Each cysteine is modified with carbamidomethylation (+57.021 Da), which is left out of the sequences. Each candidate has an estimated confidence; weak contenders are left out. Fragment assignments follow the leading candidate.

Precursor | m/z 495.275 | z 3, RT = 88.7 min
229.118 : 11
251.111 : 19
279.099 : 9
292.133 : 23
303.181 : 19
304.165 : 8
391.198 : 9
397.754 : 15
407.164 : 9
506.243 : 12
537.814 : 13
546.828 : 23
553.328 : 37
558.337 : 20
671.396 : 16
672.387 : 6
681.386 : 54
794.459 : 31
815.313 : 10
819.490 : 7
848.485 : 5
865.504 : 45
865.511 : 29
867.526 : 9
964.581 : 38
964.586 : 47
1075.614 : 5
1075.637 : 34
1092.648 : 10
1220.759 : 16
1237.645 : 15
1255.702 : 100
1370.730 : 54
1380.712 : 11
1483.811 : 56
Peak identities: 303.181 [y2 +QR] | 553.328 [y4 +HL] | 681.386 [y5 +Q] | 794.459 [y6 +L] | 865.504 [y7 +A] | 964.581 [y8 +V] | 1092.648 [y9 +Q] | 546.828 [y9(2+)] | 1255.702 [y10 +Y] | 1370.730 [y11 +D] | 229.118 [b2 +LD] | 848.485 [y7-NH3] | 1075.614 [y9-NH3] | 1483.811 [p] | 279.099 [int. DY] | 292.133 [int. YQ] | 391.198 [int. YQV] | 407.164 [int. DYQ]
Possible peptides:
1. LDYQVALQHLQR (0.99)
PTMs: none
Explained intensity: 65%
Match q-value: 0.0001
Measured neutral mass: 1482.803 Da

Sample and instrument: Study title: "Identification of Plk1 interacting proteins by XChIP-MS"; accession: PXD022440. Sample: Xenopus laevis. Sample details: material: chromatin immunoprecipitate from sperm nuclei replicated in egg extract; extract: formaldehyde cross-linked chromatin immunoprecipitation, in-gel tryptic digest. Proteins were proteolysed with trypsin. Spectra were acquired on TripleTOF 4600.